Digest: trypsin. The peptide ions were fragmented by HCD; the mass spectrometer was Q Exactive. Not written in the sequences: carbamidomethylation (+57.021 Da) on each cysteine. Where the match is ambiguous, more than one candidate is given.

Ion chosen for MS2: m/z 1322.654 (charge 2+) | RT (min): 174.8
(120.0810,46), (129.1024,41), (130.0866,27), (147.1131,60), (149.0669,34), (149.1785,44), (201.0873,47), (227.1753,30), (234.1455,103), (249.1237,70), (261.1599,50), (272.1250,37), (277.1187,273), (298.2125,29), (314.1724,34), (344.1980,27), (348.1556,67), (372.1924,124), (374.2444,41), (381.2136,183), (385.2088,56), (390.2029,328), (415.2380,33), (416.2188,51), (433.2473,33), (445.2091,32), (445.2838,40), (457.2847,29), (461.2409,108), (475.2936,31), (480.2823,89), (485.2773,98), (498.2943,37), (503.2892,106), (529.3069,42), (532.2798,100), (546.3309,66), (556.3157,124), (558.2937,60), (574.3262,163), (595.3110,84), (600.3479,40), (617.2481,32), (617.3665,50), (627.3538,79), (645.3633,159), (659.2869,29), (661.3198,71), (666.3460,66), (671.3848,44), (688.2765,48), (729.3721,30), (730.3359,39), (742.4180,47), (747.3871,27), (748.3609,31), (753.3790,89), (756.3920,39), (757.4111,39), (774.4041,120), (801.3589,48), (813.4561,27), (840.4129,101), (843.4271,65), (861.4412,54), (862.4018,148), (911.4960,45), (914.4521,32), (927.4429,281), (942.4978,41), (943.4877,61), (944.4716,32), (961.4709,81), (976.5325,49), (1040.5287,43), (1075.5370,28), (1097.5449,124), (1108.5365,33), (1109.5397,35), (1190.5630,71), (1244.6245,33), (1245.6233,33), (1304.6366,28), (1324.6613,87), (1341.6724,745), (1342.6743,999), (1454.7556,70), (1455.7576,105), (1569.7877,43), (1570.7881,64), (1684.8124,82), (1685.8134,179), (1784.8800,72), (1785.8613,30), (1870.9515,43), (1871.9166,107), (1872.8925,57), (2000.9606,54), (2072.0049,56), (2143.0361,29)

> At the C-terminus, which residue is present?
It is lysine (K).

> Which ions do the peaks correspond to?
{"y(1)": 147.1131, "y(2)": 234.1455, "y(3)": 381.2136, "y(4)": 480.2823, "y(5)": 595.3110, "y(6)": 666.3460, "y(7)": 753.3790, "y(8)": 840.4129, "y(9)": 927.4429, "y(10)": 1040.5287, "y(11)": 1097.5449, "y(12)": 1244.6245, "y(13)": 1341.6724, "y(14)": 1454.7556, "y(15)": 1569.7877, "y(16)": 1684.8124, "b(2)": 277.1187, "b(3)": 390.2029, "b(4)": 503.2892, "b(5)": 574.3262, "b(6)": 645.3633, "b(7)": 774.4041, "b(8)": 861.4412, "b(10)": 1075.5370, "b(11)": 1190.5630, "y(1)-H2O": 129.1024, "y(1)-NH3": 130.0866, "b(3)-H2O": 372.1924, "b(4)-H2O": 485.2773, "b(5)-H2O": 556.3157, "b(6)-H2O": 627.3538, "b(7)-H2O": 756.3920, "b(8)-H2O": 843.4271, "b(9)-H2O": 942.4978, "a(2)": 249.1237, "a(4)": 475.2936, "a(5)": 546.3309, "a(6)": 617.3665, "int. AE": 201.0873, "int. LL": 227.1753, "int. FL": 261.1599, "int. AAE": 272.1250, "int. LLA": 298.2125, "int. FLL": 374.2444, "int. LAAE": 385.2088, "int. IPFG": 415.2380, "int. FLLA": 445.2838, "imm(F)": 120.0810, "y(12) 13C": 1245.6233, "y(13) 13C": 1342.6743, "y(14) 13C": 1455.7576, "y(15) 13C": 1570.7881}

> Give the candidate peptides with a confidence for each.
1. EFLLAAESVDDIPFGISSSADVFSK | 99%

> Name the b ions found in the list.
b2, b3, b4, b5, b6, b7, b8, b10 and b11.

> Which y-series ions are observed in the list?
y1, y2, y3, y4, y5, y6, y7, y8, y9, y10, y11, y12, y13, y14, y15 and y16.